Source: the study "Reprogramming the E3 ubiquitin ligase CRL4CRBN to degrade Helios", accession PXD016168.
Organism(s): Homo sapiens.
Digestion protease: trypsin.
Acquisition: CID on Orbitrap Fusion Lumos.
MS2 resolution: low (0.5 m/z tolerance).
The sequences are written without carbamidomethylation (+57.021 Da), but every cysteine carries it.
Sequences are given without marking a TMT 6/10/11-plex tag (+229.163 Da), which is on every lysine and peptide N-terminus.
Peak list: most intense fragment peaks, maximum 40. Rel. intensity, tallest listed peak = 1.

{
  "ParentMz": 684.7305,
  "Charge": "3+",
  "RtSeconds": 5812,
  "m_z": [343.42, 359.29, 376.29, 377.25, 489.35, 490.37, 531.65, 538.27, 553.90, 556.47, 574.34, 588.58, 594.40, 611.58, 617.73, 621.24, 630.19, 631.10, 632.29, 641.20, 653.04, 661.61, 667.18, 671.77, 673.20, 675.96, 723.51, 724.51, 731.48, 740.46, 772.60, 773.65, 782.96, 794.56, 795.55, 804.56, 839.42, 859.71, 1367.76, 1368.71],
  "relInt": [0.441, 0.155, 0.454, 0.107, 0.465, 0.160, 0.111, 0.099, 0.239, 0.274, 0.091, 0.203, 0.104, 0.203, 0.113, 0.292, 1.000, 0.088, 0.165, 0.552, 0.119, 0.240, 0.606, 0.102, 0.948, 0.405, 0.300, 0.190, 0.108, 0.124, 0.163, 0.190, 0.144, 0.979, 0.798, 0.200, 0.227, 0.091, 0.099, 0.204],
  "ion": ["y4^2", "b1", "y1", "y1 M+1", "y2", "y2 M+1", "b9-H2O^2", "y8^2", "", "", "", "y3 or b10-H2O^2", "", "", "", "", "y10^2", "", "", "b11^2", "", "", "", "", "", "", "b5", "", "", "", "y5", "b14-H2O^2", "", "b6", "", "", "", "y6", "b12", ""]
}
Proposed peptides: {"EPGPIAPSTNSSPVLK": "99%"}
Mods: only the fixed ones
Formula: C86[13C]8H156N20[15N]2O28
Monoisotopic mass: 2051.1669 Da
Error: +1.4 ppm
Explained intensity: 48%
Order taken from the database: P2-I5, P7-S8, T9-N10, P13-V14